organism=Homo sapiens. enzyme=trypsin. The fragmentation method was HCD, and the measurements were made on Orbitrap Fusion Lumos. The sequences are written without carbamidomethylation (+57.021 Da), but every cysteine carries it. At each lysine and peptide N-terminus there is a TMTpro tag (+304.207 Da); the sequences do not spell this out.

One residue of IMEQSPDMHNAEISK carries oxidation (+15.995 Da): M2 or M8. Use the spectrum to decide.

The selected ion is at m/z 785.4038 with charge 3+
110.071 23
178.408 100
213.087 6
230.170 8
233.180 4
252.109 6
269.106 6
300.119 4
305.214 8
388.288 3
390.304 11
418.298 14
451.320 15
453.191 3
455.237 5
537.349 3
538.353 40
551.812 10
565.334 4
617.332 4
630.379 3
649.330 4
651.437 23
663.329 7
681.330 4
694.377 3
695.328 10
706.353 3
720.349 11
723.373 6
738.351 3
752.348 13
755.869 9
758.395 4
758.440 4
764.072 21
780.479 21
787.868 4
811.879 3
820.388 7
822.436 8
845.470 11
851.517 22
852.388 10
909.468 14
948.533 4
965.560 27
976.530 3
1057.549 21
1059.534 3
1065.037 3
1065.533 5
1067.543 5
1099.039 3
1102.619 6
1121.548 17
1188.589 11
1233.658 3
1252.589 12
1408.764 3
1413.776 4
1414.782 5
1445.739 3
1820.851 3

Fits M2, not M8: b4 at 822.436, b5 at 909.468 and b7 at 1121.548. The location is M2: IM(ox)EQSPDMHNAEISK.

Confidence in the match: 99%
Fragment assignments:
imm. H	110.07
PD internal	213.09
HN internal	252.11
MH internal	269.11
SPD internal	300.12
tag ion	305.21
a1	390.30
b1	418.30
y1	451.32
y2	538.35
y7++	551.81
b2	565.33
y8++	617.33
b3-CH4SO	630.38
y3	651.44
b3	694.38
b9++	695.33
y10++	723.37
b10++	752.35
b4-CH4SO	758.44
prec-CH4SO+++	764.07
y4	780.48
b11++	787.87
b4	822.44
b5-CH4SO	845.47
y5	851.52
b12++	852.39
b5	909.47
y6-NH3	948.53
y6	965.56
b7-CH4SO	1057.55
y7	1102.62
b7	1121.55
b8-CH4SO	1188.59
y8	1233.66
b8	1252.59
y10	1445.74